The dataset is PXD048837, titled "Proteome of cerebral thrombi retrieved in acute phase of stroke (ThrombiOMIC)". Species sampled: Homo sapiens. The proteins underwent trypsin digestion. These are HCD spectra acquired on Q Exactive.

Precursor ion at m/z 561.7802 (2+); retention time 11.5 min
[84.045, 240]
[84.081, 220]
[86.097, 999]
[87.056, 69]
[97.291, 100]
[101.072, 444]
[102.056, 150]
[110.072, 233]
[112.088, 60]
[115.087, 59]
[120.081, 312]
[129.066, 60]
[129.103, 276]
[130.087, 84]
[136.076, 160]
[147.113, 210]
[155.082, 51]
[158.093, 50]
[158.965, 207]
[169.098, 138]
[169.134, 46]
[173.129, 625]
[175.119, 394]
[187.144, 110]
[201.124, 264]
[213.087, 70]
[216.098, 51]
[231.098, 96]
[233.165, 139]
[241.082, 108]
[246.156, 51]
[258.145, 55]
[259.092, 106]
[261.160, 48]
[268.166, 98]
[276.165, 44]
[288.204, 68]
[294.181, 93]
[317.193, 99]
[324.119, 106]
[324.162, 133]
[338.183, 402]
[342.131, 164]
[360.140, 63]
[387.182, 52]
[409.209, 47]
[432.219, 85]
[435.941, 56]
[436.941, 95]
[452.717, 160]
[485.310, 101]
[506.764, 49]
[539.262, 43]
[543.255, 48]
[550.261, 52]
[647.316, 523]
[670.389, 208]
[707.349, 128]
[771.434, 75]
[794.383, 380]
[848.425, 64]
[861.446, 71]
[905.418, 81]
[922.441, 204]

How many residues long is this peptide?
The peptide is 9 residues long.

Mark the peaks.
86.097 = immonium L/I, 173.129 = a2, 101.072 = immonium Q, 175.119 = y1, 794.383 = y6, 120.081 = immonium F, 201.124 = b2, 84.045 = immonium E-H2O, 922.441 = y7, 452.717 = y7-H2O++, 102.056 = immonium E, 707.349 = y5, 432.219 = y3, 905.418 = y7-NH3, 112.088 = immonium R-NH3, 158.093 = y1-NH3, 543.255 = y4-NH3

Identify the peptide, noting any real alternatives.
SLQSFQQER
Probability correct: 0.99

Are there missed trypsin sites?
No.